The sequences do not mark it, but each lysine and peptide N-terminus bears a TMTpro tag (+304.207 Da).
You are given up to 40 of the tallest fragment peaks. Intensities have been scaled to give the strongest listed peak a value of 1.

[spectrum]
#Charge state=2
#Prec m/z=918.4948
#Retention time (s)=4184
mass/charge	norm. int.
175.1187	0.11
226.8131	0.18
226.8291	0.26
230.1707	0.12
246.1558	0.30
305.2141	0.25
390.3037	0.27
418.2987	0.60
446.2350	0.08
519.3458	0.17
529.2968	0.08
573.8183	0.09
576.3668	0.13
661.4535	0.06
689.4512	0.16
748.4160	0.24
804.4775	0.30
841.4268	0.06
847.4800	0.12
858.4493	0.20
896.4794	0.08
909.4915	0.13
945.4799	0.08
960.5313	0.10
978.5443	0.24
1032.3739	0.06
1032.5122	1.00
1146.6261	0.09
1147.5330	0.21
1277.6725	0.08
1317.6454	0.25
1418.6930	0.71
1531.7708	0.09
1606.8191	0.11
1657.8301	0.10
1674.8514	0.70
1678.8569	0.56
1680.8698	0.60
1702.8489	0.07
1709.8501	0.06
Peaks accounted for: 175.12 is y1 +R; 246.16 is y2 +A; 446.24 is y4 +AE; 858.45 is y8; 945.48 is y9 +S; 1032.51 is y10 +S; 1147.53 is y11 +D; 1317.65 is y13 +GI; 1418.69 is y14 +T; 418.30 is b1 +I; 519.35 is b2 +T; 576.37 is b3 +G; 689.45 is b4 +I; 804.48 is b5 +D; 978.54 is b7 +SS; 1146.63 is b9 +PA; 1277.67 is b10 +M; 841.43 is y8-NH3; 960.53 is b7-H2O; 390.30 is a1; 661.45 is a4; 909.49 is p-H2O²⁺; 305.21 is whole tag
Best hit: ITGIDSSPAMIAEAR - 99%
Chemical formula: C72[13C]7H135N19[15N]2O26S
Precursor mass error: -1.8 ppm
Bonds covered: 12 of 14
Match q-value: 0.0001
Neutral mass: 1834.975 Da
Residues whose order the peaks leave open: P8-A9, A12-E13

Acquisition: Peptides were produced with trypsin as the protease. MS used: Orbitrap Fusion Lumos.